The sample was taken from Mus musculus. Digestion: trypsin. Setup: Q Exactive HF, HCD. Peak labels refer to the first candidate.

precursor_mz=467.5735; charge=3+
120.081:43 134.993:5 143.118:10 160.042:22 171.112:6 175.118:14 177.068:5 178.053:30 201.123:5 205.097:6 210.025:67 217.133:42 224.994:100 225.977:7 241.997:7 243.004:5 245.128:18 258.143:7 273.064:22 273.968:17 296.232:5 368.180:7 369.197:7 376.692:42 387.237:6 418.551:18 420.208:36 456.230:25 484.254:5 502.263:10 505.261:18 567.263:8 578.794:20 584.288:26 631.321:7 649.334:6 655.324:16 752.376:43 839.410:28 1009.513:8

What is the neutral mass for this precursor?
Result 1399.699 Da; calc: (m/z − 1.00728) × 3.

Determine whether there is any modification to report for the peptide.
Yes, the peptide carries carbamidomethylation on H11.

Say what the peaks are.
120.081 = imm. F, 143.118 = int. GI-CO, 171.112 = int. GI, 175.118 = y1, 201.123 = int. IS, 205.097 = int. FG, 217.133 = a2, 245.128 = b2, 258.143 = int. GIS, 368.180 = y6-NH3^2, 369.197 = y2, 376.692 = y6^2, 418.551 = y11^3, 420.208 = y7^2, 456.230 = y3, 502.263 = int. PFGIS, 505.261 = y9^2, 567.263 = y4-NH3, 578.794 = y10^2, 584.288 = y4, 631.321 = b6-H2O, 649.334 = b6, 655.324 = y5, 752.376 = y6, 839.410 = y7, 1009.513 = y9

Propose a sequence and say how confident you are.
* FPFGISPAQSH(cam)R - high